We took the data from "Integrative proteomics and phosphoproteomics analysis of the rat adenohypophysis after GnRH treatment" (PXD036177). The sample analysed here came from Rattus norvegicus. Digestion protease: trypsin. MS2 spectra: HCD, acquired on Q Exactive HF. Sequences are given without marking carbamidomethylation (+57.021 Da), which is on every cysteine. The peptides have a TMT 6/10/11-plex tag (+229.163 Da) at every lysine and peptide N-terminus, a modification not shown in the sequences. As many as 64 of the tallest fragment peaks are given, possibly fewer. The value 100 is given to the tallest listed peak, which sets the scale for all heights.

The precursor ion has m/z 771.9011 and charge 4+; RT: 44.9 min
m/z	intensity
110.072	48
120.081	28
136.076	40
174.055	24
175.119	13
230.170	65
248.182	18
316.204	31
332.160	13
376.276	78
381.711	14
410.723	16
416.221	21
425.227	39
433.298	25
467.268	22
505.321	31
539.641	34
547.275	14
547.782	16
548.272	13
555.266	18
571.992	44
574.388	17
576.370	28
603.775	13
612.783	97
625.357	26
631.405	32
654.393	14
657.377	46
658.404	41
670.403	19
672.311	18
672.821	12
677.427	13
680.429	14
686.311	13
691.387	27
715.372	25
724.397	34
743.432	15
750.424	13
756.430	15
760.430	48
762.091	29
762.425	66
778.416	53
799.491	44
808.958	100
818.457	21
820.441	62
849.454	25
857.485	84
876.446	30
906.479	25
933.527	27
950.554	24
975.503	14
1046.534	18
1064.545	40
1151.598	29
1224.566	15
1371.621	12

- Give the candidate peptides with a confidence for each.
  FTFHSMEDFPPPDEYKPGQK (confidence 0.99)

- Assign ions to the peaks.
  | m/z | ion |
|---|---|
| 110.072 | imm H |
| 120.081 | imm F |
| 136.076 | imm Y |
| 230.170 | cleaved tag |
| 376.276 | y1+ |
| 381.711 | b4++ |
| 416.221 | b5-H2O++ |
| 425.227 | b5++ |
| 539.641 | y10+++ |
| 555.266 | b7++ |
| 571.992 | y11+++ |
| 603.775 | b8-H2O++ |
| 612.783 | b8++ |
| 625.357 | b3+ |
| 654.393 | y7++ |
| 658.404 | y4+ |
| 686.311 | b9++ |
| 760.430 | y9++ |
| 808.958 | y10++ |
| 849.454 | b5+ |
| 857.485 | y11++ |
| 1224.566 | b8+ |
| 1371.621 | b9+ |

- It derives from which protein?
  WAS/WASL-interacting protein family member 3 (Wipf3, Q9Z0G8), residues 425 to 444.

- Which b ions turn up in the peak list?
  b3, b4, b5, b7, b8 and b9.

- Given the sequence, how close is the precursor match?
  Referenced to the computed m/z of 771.8991, the error is +2.6 ppm.